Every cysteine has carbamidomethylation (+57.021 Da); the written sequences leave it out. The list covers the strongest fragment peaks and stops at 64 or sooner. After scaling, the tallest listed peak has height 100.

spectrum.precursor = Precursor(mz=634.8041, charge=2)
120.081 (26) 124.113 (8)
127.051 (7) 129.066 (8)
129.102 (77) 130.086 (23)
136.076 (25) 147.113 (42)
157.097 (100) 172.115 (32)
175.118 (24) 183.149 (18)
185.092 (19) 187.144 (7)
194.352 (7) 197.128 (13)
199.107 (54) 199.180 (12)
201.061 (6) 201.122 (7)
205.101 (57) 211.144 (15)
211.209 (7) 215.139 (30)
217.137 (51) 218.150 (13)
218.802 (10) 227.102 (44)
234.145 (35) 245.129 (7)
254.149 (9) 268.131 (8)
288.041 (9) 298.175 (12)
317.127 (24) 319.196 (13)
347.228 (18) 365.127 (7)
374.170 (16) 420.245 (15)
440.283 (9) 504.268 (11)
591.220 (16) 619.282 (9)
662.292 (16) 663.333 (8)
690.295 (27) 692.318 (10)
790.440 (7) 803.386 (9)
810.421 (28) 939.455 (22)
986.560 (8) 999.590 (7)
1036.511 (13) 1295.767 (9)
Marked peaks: 147.11 y1 | 234.15 y2 | 347.23 y3 | 810.42 y7 | 939.46 y8 | 1036.51 y9 | 129.10 y1-H2O | 130.09 y1-NH3 | 205.10 a2 | 317.13 internal CGV | 365.13 internal FCG | 374.17 internal PEF | 591.22 internal PEFCG | 690.30 internal PEFCGV | 120.08 immonium F
Possible peptides: {"TMPEFCGVISK": "99%"}
Chemical formula: C55H89N13O17S2
Calculated mass: 1267.5941 Da
Precursor mass error: -0.3 ppm
Intensity explained: 38%
Cleavages seen: 6 of 10
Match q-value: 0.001

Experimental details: The study's record names Candida albicans and Proteus mirabilis HI4320. Proteins were digested with trypsin. The mass spectrometer used for acquisition was Q Exactive HF.